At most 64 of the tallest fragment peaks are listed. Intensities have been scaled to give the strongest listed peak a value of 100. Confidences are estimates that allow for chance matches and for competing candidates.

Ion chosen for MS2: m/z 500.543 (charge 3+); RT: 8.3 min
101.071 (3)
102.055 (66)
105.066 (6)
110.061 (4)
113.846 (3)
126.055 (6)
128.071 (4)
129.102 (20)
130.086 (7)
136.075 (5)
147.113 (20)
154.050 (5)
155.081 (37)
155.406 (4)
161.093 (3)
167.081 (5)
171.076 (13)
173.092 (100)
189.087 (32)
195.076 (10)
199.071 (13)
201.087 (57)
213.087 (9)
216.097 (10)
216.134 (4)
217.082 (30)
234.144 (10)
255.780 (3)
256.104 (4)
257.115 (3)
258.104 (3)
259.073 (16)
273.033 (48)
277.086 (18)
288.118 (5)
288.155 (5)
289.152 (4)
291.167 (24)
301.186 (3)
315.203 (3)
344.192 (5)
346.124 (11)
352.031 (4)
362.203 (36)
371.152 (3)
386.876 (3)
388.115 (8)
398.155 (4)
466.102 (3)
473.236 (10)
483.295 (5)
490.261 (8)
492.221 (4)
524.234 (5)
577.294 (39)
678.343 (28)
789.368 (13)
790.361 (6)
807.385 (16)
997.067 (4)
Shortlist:
1. AESEEM(+15.99)ETSQAGSK, 99%
Theoretical neutral mass: 1498.6093 Da; Matched intensity: 75%; Bond coverage: 10 of 13
Fragment ions:
101.071 (3) immonium Q
102.055 (66) immonium E
105.066 (6) ?
110.061 (4) ?
113.846 (3) ?
126.055 (6) ?
128.071 (4) ?
129.102 (20) y1-H2O
130.086 (7) y1-NH3
136.075 (5) ?
147.113 (20) y1
154.050 (5) ?
155.081 (37) ?
155.406 (4) ?
161.093 (3) internal-TS-CO
167.081 (5) ?
171.076 (13) internal-TS-H2O
173.092 (100) a2
189.087 (32) internal-TS
195.076 (10) ?
199.071 (13) internal-ES-H2O
201.087 (57) b2
213.087 (9) ?
216.097 (10) internal-SQ
216.134 (4) y2-H2O
217.082 (30) internal-ES
234.144 (10) y2
255.780 (3) ?
256.104 (4) ?
257.115 (3) ?
258.104 (3) ?
259.073 (16) internal-EM(+15.99)-H2O
273.033 (48) ?
277.086 (18) internal-EM(+15.99)
288.118 (5) b3
288.155 (5) ?
289.152 (4) y6²⁺
291.167 (24) y3
301.186 (3) ?
315.203 (3) ?
344.192 (5) y4-H2O
346.124 (11) internal-ESE
352.031 (4) ?
362.203 (36) y4
371.152 (3) ?
386.876 (3) ?
388.115 (8) ?
398.155 (4) ?
466.102 (3) ?
473.236 (10) y5-NH3
483.295 (5) ?
490.261 (8) y5
492.221 (4) ?
524.234 (5) ?
577.294 (39) y6
678.343 (28) y7
789.368 (13) y8-H2O
790.361 (6) y8-NH3
807.385 (16) y8
997.067 (4) ?

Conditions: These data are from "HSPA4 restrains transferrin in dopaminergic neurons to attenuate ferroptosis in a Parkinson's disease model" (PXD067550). Protein cleavage by trypsin. Fragmentation was carried out by HCD, with Q Exactive as the instrument.